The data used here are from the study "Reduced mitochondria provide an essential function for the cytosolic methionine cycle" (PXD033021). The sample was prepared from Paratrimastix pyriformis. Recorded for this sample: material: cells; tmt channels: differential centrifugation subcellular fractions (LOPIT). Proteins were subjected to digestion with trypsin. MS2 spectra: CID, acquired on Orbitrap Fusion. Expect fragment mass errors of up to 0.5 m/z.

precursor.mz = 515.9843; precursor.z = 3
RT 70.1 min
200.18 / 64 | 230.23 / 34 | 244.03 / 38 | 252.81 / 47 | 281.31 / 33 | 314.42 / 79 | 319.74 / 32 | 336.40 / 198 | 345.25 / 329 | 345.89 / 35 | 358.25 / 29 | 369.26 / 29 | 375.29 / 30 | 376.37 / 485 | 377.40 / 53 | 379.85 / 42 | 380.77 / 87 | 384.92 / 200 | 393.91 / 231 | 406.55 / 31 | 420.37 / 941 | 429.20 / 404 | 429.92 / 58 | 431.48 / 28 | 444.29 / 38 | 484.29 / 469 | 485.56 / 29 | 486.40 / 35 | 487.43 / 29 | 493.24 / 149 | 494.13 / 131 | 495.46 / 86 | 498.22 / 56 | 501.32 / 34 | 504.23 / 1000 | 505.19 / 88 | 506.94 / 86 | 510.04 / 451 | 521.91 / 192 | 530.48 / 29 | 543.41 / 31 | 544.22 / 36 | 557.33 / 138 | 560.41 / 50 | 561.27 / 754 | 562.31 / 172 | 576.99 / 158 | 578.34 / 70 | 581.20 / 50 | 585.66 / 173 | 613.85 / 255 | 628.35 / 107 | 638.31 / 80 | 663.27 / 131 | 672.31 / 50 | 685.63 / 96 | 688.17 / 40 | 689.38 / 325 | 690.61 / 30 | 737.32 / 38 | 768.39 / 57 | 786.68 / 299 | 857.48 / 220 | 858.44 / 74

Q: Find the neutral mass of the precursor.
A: 1544.931 Da, which is the difference m/z − 1.00728 multiplied by 3.

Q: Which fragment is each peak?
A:
- 345.25: y(4)^2+
- 358.25: y(1)-H2O
- 376.37: y(1)
- 377.40: y(1) 13C
- 380.77: y(5)^2+
- 384.92: b(6)-H2O^2+
- 393.91: b(6)^2+
- 420.37: b(7)-H2O^2+
- 429.20: b(7)^2+
- 444.29: b(2)
- 484.29: b(8)-H2O^2+
- 493.24: b(8)^2+
- 495.46: y(8)^2+
- 504.23: y(2)
- 505.19: y(2) 13C
- 510.04: parent-H2O^3+
- 521.91: b(9)^2+
- 557.33: b(3)
- 561.27: y(3)
- 562.31: y(3) 13C
- 576.99: b(10)-H2O^2+
- 585.66: b(10)^2+
- 628.35: b(4)
- 672.31: y(4)-NH3
- 689.38: y(4)
- 768.39: b(6)-H2O
- 857.48: b(7)
- 858.44: b(7) 13C

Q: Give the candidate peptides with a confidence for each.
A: (tmt)-TIIAGTAQGQK(tmt) - 99%

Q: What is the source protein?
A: protein disulfide-isomerase (PAPYR_2003, A0ABQ8UVN5), residues 351 to 361.

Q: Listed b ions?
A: b2, b3, b4, b6, b7, b8, b9 and b10.

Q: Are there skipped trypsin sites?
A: Zero.

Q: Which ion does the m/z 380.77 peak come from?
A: Ion: y(5)^2+. m/z: 380.77. Corresponds to the last 5 residues (AQGQK), charge 2+.